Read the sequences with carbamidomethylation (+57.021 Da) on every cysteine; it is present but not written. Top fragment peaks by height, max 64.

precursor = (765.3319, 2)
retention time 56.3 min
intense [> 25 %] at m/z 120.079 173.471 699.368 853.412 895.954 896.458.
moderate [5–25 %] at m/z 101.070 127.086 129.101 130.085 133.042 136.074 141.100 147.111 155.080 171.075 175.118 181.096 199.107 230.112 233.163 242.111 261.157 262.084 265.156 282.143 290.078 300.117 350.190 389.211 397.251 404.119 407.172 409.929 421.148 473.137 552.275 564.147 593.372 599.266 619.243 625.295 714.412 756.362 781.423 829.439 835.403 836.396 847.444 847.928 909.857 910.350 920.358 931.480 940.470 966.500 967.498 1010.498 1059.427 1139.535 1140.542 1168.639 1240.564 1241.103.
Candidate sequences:
1. CENCLPGFYGNAK	99%
Elemental formula: C65H96N18O21S2
Precursor error: +3.5 ppm
Intensity explained: 36%
Cleavages seen: 8 of 12
Residues whose order the peaks leave open: C1-E2, G7-F8, G10-A12
Ions assigned: 120.079 [imm. F]; 129.101 [y1-H2O+]; 130.085 [y1-NH3+]; 133.042 [a1+]; 136.074 [imm. Y]; 147.111 [y1+]; 262.084 [a2+]; 290.078 [b2+]; 389.211 [y4+]; 404.119 [b3+]; 552.275 [y5+]; 564.147 [b4+]; 756.362 [y7+]; 836.396 [y8-NH3+]; 853.412 [y8+]; 966.500 [y9+]; 967.498 [y9+ M+1]; 1240.564 [y11+]

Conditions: The sample was prepared from Labeo rohita. Sample conditions: material: intestine tissue; treatment: vehicle (PBS injection); time: 48 hours post infection. Digestion of the proteins employed trypsin. The spectra come from Orbitrap Fusion, and fragmentation was by HCD.